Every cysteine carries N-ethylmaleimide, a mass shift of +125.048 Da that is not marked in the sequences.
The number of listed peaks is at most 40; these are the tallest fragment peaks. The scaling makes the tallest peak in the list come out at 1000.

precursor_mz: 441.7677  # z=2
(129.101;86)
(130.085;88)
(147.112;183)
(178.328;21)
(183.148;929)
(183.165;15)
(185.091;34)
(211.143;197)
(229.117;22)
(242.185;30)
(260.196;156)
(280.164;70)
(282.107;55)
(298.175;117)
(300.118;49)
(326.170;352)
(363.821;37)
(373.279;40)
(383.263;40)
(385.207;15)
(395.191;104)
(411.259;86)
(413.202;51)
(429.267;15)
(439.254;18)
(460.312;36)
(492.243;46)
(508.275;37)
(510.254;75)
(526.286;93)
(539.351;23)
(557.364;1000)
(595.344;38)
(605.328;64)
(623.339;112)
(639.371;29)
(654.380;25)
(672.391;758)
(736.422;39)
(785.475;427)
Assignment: PIDPSILK - almost certain
Mods: none
Chemical formula: C41H71N9O12
Error: -1.6 ppm
Bond coverage: 7 of 7
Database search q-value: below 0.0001
Observed mass: 881.521 Da
Specificity: one end was not made by the enzyme
Residues the ladder does not order: none
What each peak is: y1-H2O+ 129.101, y1-NH3+ 130.085, y1+ 147.112, a2+ 183.148, int. PS 185.091, b2+ 211.143, int. ID 229.117, y2-H2O+ 242.185, y2+ 260.196, int. DPS-H2O 282.107, a3+ 298.175, int. DPS 300.118, b3+ 326.170, y3+ 373.279, int. PSIL 411.259, int. IDPS 413.202, y4+ 460.312, b5-H2O+ 492.243, b5+ 510.254, y5-H2O+ 539.351, y5+ 557.364, a6+ 595.344, b6-H2O+ 605.328, b6+ 623.339, y6-H2O+ 654.380, y6+ 672.391, b7+ 736.422, y7+ 785.475

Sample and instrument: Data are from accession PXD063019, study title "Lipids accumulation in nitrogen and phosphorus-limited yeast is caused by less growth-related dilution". Species listed for the study: Yarrowia lipolytica and Rhodotorula toruloides. enzyme=trypsin. The fragmentation method was HCD.